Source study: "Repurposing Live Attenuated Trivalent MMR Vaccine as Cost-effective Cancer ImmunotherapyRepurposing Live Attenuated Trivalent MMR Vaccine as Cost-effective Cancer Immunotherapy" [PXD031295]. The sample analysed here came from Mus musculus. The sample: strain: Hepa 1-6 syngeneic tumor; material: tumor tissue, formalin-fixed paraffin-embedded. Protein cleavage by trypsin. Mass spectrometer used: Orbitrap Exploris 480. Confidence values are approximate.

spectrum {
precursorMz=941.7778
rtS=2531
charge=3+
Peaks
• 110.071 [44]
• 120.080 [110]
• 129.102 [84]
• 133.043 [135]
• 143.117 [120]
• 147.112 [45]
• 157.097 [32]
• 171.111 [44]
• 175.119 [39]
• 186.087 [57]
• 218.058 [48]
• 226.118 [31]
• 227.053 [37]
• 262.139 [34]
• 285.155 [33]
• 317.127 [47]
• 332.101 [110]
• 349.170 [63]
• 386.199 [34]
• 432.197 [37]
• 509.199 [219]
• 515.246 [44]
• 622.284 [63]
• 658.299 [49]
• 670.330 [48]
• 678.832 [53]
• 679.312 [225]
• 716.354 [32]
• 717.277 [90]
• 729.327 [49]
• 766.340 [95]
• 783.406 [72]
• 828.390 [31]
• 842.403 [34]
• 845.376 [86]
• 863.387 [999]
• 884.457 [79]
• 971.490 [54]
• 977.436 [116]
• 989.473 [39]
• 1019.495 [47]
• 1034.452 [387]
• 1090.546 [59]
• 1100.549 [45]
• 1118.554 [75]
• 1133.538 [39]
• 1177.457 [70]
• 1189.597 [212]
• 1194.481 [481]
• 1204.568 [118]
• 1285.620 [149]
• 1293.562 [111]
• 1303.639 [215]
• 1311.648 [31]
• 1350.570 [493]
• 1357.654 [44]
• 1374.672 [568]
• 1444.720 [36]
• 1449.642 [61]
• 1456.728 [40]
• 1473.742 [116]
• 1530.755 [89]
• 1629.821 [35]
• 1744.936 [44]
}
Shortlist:
1. GLNTFLHTSFANAVGVC[+57.0215]GNPSGLC[+57.0215]SDK (98%)
Molecular formula: C120H187N35O40S2 | Calculated mass: 2822.3116 Da | Explained intensity: 88% | Bonds covered: 23 of 26 | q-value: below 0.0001
Ions assigned:
863.387: y8
1374.672: b13
1350.570: y13
1194.481: y11
1034.452: y10
679.312: y6
509.199: y4
1303.639: b12
1189.597: b11
1285.620: b12-H2O
133.043: imm. C(cam)
143.117: a2
1473.742: b14
977.436: y9
1293.562: y12
332.101: internal C[+57.0215]GN
120.080: imm. F
766.340: y7
1530.755: b15
845.376: y8-H2O
129.102: y1-H2O
884.457: b8
1118.554: b10
783.406: b7
1177.457: y11-NH3
349.170: y3
622.284: y5
1449.642: y14
186.087: internal AN
971.490: b9
678.832: b13-H2O++
218.058: internal C[+57.0215]G
317.127: internal GVC[+57.0215]
147.112: y1
1100.549: b10-H2O
110.071: imm. H
1357.654: b13-NH3
171.111: b2
1456.728: b14-NH3
432.197: y8++
1629.821: b16
386.199: b4
262.139: y2
285.155: b3
157.097: internal VG